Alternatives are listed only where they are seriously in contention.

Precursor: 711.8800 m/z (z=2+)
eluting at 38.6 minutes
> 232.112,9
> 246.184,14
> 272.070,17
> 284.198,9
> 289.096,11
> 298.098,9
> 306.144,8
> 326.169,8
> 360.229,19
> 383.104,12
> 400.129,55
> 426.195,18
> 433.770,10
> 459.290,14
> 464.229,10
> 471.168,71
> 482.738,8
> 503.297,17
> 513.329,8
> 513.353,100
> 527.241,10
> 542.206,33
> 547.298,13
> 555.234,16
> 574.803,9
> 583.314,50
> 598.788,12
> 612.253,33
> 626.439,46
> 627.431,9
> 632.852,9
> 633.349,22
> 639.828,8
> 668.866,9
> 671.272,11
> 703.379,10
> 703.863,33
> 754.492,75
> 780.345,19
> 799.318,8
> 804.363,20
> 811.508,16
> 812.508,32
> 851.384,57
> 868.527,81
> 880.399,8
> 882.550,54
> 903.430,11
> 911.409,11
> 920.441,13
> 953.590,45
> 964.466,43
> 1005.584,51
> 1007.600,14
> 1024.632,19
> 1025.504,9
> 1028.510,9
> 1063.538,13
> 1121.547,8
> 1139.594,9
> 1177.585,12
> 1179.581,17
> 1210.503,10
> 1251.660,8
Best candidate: SAVC[Carbamidomethyl]HGPAALVNVK (0.99)
PTMs: carbamidomethylation on C4; Elemental formula: C61H103N19O18S; Error: +0.4 ppm; Cleavages seen: 10 of 13; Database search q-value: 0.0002; Neutral mass: 1421.745 Da; Peptide ends: one end was not made by the enzyme; Order not fixed by the main ion series: S1-A2, P7-A8, V13-K14
Ion assignments: 246.18 y(2), 284.20 internal ALV, 360.23 y(3), 426.20 b(9)(2+), 459.29 y(4), 482.74 b(10)(2+), 503.30 y(10)(2+), 527.24 a(5), 555.23 b(5), 574.80 y(11)-17(2+), 583.31 y(11)(2+), 612.25 b(6), 632.85 y(12)(2+), 703.38 precursor-17(2+), 780.35 b(8), 811.51 y(8), 851.38 b(9), 868.53 y(9), 964.47 b(10), 1005.58 y(10), 1063.54 b(11), 1177.59 b(12)

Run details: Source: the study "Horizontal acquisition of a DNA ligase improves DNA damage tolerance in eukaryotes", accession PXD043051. Species: Adineta vaga. Recorded for this sample: material: whole animal soluble protein extract. Digestion enzyme: trypsin. The instrument used was timsTOF Pro.